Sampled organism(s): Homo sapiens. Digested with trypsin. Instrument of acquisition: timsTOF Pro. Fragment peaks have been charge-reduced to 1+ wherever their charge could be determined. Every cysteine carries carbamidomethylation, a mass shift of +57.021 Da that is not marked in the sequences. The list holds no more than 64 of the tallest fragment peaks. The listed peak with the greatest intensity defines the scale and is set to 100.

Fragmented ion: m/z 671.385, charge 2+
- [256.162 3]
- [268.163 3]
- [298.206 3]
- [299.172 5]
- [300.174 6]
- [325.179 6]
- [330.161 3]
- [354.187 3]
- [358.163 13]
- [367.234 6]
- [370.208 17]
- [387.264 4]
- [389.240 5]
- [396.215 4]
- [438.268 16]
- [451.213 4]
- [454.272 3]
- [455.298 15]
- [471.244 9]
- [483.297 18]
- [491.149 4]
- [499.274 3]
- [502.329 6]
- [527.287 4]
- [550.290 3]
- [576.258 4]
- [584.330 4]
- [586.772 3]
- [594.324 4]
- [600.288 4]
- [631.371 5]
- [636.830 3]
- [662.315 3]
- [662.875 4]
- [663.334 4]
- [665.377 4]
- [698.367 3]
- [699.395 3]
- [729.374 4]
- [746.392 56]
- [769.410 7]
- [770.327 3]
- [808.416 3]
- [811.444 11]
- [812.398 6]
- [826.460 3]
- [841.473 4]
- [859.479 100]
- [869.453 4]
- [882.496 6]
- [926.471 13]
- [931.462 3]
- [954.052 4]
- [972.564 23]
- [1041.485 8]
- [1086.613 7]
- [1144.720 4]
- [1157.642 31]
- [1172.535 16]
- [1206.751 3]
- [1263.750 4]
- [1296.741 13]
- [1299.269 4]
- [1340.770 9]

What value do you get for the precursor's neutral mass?
Using (m/z − 1.00728) × 2, the mass is 1340.755 Da.

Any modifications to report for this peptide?
No modifications to list.

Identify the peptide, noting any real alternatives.
AIANIIDEIIEK, high

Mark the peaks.
256.162 is b3; 299.172 is internal IAN; 358.163 is internal IDE; 370.208 is b4; 389.240 is y3; 455.298 is a5; 471.244 is internal IIDE; 483.297 is b5; 502.329 is y4; 631.371 is y5; 662.875 is parent-NH3²⁺; 729.374 is y6-NH3; 746.392 is y6; 841.473 is y7-H2O; 859.479 is y7; 972.564 is y8; 1086.613 is y9; 1157.642 is y10

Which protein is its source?
Apolipoprotein B-100 (APOB, P04114), residues 2197 to 2208.

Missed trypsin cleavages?
None.

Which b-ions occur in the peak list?
b3, b4 and b5.